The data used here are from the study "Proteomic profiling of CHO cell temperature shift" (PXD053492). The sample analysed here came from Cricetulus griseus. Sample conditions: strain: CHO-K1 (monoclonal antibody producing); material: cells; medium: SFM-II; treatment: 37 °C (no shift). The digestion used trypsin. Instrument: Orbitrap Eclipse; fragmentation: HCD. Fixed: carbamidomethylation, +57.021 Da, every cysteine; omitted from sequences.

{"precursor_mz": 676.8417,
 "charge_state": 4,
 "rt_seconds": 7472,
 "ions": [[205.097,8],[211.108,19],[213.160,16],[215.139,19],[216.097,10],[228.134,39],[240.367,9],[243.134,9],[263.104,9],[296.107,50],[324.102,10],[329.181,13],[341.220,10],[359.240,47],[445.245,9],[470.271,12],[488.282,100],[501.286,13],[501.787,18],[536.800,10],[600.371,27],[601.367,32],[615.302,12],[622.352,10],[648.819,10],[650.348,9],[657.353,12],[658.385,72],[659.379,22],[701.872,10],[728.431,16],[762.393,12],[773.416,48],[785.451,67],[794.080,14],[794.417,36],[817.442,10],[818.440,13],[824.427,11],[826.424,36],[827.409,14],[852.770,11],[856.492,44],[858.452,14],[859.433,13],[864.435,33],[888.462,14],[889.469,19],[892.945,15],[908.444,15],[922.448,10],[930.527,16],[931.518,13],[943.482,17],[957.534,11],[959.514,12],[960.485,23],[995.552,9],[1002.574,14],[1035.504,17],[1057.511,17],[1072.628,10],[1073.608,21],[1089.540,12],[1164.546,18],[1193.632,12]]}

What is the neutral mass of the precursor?
Taking the proton mass 1.00728 off the m/z and then multiplying by 4 gives 2703.338 Da.

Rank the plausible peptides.
1) LNTAEDAKDVIKEIEDFDGLEALR (high, 99%)

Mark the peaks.
211.108 is b2-17; 215.139 is int(EI-28); 216.097 is int(NT); 228.134 is b2; 243.134 is int(EI); 263.104 is int(DF); 329.181 is b3; 359.240 is y3; 470.271 is y4-18; 488.282 is y4; 601.367 is y5; 658.385 is y6; 762.393 is b14-17(2+); 773.416 is y7; 824.427 is y14(2+); 826.424 is y22(3+); 864.435 is y23(3+); 892.945 is b16(2+); 1035.504 is y9; 1057.511 is b10; 1164.546 is y10
Likely also present: LVQIEYALAAVAGGAPSVGIK (3+), giving 213.160 is b2; 341.220 is b3; 600.371 is y6; 728.431 is y8; 785.451 is y9; 817.442 is b7; 856.492 is y10; 930.527 is b8